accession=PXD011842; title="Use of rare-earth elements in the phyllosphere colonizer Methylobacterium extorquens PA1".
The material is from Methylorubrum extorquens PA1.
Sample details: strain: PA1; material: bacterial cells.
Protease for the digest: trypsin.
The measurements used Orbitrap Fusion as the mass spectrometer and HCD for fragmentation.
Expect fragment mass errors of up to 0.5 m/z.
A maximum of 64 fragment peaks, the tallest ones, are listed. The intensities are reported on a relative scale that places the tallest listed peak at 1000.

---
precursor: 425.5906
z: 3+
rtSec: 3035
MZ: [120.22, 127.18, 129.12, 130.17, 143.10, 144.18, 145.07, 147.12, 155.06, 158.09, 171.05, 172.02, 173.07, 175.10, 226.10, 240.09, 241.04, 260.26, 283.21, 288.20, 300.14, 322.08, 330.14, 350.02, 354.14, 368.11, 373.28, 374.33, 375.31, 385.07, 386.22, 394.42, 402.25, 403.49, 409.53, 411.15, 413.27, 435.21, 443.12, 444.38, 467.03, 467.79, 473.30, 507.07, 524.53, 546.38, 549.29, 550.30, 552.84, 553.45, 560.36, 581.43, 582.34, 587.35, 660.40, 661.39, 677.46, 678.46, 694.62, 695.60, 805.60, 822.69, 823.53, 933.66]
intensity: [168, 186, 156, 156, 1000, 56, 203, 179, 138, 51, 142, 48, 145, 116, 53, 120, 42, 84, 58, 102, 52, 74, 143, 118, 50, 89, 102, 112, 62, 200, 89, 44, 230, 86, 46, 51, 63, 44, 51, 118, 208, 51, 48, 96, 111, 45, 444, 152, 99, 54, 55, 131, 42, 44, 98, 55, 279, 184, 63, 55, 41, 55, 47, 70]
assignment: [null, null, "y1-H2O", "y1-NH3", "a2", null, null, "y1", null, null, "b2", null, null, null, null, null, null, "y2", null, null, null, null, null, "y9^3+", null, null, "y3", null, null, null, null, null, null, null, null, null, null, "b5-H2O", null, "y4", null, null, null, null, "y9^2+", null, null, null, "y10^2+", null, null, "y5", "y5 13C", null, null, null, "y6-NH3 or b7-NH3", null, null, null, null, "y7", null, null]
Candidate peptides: {"GIGPQQIHALLK": "very strong"}
Mods: none | Elemental formula: C58H99N17O15 | Monoisotopic mass: 1273.7507 Da | Precursor mass error: -0.5 ppm | Explained intensity: 37% | Neutral mass: 1273.750 Da | Stretches of unproven order: G1-I2, P4-Q5, Q6-I7